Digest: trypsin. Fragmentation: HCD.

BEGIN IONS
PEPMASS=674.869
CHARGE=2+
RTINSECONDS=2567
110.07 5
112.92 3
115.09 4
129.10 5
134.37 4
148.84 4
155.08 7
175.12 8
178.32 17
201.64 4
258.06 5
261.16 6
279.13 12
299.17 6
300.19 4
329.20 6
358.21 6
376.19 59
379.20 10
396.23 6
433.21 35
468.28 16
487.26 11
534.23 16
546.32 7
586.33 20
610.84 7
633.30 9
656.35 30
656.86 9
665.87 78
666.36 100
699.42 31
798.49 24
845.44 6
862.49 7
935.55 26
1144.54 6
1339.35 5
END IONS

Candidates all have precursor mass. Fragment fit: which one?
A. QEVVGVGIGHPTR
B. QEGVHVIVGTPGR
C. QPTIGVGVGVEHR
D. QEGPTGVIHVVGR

B
Matches among the b and y ions: 3 for A, 11 for B, 2 for C and 3 for D.

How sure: 0.99
Marked peaks: 175.12 y1 | 329.20 y3 | 487.26 y5 | 586.33 y6 | 699.42 y7 | 798.49 y8 | 935.55 y9 | 468.28 y9^2 | 546.32 y11^2 | 610.84 y12^2 | 862.49 b8 | 534.23 b5-NH3 | 633.30 b6-NH3 | 665.87 precursor-H2O^2 | 666.36 precursor-NH3^2 | 110.07 H immonium